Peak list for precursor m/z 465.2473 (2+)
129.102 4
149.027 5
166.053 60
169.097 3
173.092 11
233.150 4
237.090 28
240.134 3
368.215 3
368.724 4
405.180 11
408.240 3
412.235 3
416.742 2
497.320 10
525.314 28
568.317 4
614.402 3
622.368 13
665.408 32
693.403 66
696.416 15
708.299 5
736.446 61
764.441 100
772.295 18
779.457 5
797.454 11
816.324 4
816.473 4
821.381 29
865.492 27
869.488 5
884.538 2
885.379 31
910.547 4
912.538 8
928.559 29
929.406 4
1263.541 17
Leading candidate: APRSLPAAM[Oxidation] [99%]
Modifications: oxidation on M9 | Precursor error: +0.0 ppm | Cleavages seen: 5 of 8 | Protein: Protein Bop (RTL10, Q7L3V2) | Species: Homo sapiens | Precursor neutral mass: 928.480 Da
Identified fragments: 166.053 y(1) | 237.090 y(2) | 405.180 y(4) | 169.097 b(2) | 525.314 b(5) | 622.368 b(6) | 693.403 b(7) | 764.441 b(8) | 173.092 y(2)-CH4SO | 497.320 a(5) | 665.408 a(7) | 736.446 a(8) | 240.134 internal-PAA

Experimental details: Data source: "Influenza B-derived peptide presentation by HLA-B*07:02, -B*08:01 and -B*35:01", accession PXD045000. Material from Homo sapiens was analysed. Take into account that no protease digestion was applied to these peptides. Source instrument: Q Exactive.